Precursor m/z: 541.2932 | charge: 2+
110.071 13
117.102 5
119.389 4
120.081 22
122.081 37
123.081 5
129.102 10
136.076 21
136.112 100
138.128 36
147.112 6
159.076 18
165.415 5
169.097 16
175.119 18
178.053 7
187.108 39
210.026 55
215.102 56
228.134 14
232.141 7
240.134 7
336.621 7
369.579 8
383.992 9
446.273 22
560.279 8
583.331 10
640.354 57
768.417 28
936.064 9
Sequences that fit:
1) VDVQGHTIGR: 99%
Mods: none | Elemental formula: C45H76N16O15 | Theoretical neutral mass: 1080.5676 Da | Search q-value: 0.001 | Protein: Large ribosomal subunit protein uL3 (rplC, Q31L07) | Protein positions: 108-117 | Species: Synechococcus elongatus | Measured neutral mass: 1080.572 Da
Labelled peaks:
- 640.354: y6+
- 215.102: b2+
- 187.108: a2+
- 768.417: y7+
- 446.273: y4+
- 175.119: y1+
- 110.071: imm(H)
- 583.331: y5+
- 232.141: y2+

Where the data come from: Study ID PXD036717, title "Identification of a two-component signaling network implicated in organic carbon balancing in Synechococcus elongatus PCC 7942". This sample is of Synechococcus elongatus PCC 7942 = FACHB-805 origin. The digesting enzyme was trypsin. The experiment used Q Exactive as its mass spectrometer. Fragment peaks have been charge-reduced to 1+ wherever their charge could be determined.